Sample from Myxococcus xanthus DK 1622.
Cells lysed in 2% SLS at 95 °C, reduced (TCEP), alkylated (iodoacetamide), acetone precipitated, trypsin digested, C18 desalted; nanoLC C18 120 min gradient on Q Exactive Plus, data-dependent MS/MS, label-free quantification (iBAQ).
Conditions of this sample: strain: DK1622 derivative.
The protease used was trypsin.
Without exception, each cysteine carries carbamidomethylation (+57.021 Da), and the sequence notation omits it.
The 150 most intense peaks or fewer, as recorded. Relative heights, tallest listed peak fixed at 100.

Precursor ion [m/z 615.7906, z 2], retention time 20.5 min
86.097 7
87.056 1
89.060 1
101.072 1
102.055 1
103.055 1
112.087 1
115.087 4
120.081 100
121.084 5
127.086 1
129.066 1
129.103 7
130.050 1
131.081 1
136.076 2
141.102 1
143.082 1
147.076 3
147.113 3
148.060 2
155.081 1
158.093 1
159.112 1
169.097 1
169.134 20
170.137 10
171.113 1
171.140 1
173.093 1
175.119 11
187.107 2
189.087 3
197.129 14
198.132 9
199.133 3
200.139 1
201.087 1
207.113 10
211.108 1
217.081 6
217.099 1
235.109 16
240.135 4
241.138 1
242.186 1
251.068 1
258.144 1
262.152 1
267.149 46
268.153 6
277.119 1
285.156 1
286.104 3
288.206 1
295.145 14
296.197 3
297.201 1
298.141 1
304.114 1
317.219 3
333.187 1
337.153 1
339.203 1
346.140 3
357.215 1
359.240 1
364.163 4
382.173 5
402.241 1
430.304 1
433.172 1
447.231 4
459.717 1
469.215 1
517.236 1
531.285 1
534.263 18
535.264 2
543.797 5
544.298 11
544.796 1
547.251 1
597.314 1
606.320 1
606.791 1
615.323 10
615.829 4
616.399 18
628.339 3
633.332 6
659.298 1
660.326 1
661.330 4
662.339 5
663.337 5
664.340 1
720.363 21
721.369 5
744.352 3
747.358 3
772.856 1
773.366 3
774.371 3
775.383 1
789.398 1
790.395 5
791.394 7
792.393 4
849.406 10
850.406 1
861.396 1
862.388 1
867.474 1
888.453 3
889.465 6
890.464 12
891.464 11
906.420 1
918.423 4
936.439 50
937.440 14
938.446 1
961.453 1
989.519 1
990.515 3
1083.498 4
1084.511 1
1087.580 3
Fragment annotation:
87.056: imm. N
102.055: imm. E
112.087: imm. R-17
120.081: imm. F
121.084: imm. F iso1
158.093: y1-17
159.112: internal-SV-28
169.097: internal-SV-18
175.119: y1
187.107: internal-SV
189.087: internal-SE-28
207.113: internal-FS-28
217.081: internal-SE
217.099: internal-FS-18
235.109: internal-FS
262.152: y2
267.149: a2
268.153: a2 iso1
286.104: internal-SES-18
295.145: b2
304.114: internal-SES
333.187: y3
364.163: b3-18
382.173: b3
447.231: y4
459.717: y9-18^2+
517.236: y5-17
534.263: y5
535.264: y5 iso1
606.791: prec-18^2+
633.332: y6
720.363: y7
721.369: y7 iso1
849.406: y8
850.406: y8 iso1
918.423: y9-18
936.439: y9
937.440: y9 iso1
938.446: y9 iso2
1083.498: y10
1084.511: y10 iso1
ID: FFSESVSNASR [high]
Elemental formula: C53H79N15O19
Calculated monoisotopic mass: 1229.5677 Da
Matched intensity: 58%
Bonds covered: 10 of 10
From protein: Lipoprotein (MXAN_4814, Q1D2Z8)
Organism: Myxococcus xanthus
Measured neutral mass: 1229.567 Da
Stretches of unproven order: none